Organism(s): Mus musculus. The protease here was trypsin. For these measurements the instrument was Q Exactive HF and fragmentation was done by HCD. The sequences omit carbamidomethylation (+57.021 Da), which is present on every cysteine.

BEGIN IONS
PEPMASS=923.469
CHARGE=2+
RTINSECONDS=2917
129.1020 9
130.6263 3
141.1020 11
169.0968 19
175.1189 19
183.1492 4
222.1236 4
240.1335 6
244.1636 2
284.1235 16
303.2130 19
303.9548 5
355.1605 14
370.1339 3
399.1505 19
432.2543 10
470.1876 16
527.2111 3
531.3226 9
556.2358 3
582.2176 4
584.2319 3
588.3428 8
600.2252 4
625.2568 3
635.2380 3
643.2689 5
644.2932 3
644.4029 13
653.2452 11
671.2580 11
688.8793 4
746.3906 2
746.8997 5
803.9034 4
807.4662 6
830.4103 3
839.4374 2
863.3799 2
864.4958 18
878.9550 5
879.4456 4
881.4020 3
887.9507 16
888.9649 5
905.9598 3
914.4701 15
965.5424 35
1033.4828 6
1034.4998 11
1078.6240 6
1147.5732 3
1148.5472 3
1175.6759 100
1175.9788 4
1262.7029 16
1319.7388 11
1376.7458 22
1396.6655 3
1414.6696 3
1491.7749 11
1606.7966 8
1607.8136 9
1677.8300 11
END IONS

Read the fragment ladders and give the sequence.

The neutral mass of the precursor (m/z 923.469, 2+) is 1844.923 Da.

In the y series, reading runs from the C-terminus and begins at water plus a proton (19.018):
y1 175.1189: +156.1011 = R
y2 303.2130: +128.0941 = K
y3 432.2543: +129.0413 = E
y4 531.3226: +99.0683 = V
y5 644.4029: +113.0803 = L/I
y6 807.4662: +163.0633 = Y
y7 864.4958: +57.0296 = G
y8 965.5424: +101.0466 = T
y9 1078.6240: +113.0816 = L/I
y10 1175.6759: +97.0519 = P
y11 1262.7029: +87.0270 = S
y12 1319.7388: +57.0359 = G
y13 1376.7458: +57.0070 = G
y14 1491.7749: +115.0291 = D
y15 1606.7966: +115.0217 = D
y16 1677.8300: +71.0334 = A
From the last y ion to the whole peptide (MH+): 168.10 = perhaps A + P (order unknown)

b fragments, read from the N-terminus, starting with one proton (1.007):
b2 169.0968: +168.0895 = perhaps A + P (order unknown)
b3 240.1335: +71.0367 = A
b4 355.1605: +115.0270 = D
b5 470.1876: +115.0271 = D
b6 527.2111: +57.0235 = G
b7 584.2319: +57.0208 = G
b8 671.2580: +87.0261 = S
b10 881.4020: +210.1440 = perhaps L/I + P (order unknown)
b? 1414.6696: +533.2676 = an open gap
Gap between the last b ion and the whole peptide (MH+, less water): 413.25 = an open gap

Sequence with mass gaps: [gap 168.0895]ADDGGSPLTGYLVEKR. Mass does not tell L from I, so L stands for either.

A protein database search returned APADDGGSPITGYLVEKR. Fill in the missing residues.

168.0895 = AP (calculated 168.090)
Peptide mass: 1844.927 Da (calculated).

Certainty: 0.99
Interpreted peaks:
141.1020	a2
169.0968	b2
175.1189	y1
222.1236	b3-H2O
240.1335	b3
284.1235	int PAD
303.2130	y2
355.1605	b4
399.1505	int PADD
432.2543	y3
470.1876	b5
527.2111	b6
531.3226	y4
556.2358	a7
584.2319	b7
588.3428	y10++
643.2689	a8
644.4029	y5
653.2452	b8-H2O
671.2580	b8
688.8793	y13++
746.3906	y14++
803.9034	y15++
807.4662	y6
830.4103	y16-H2O++
839.4374	y16++
863.3799	b10-H2O
864.4958	y7
878.9550	y17-H2O++
879.4456	y17-NH3++
881.4020	b10
887.9507	y17++
914.4701	precursor-H2O++
965.5424	y8
1078.6240	y9
1175.6759	y10
1262.7029	y11
1319.7388	y12
1376.7458	y13
1396.6655	b15-H2O
1414.6696	b15
1491.7749	y14
1606.7966	y15
1607.8136	y15 isotope
1677.8300	y16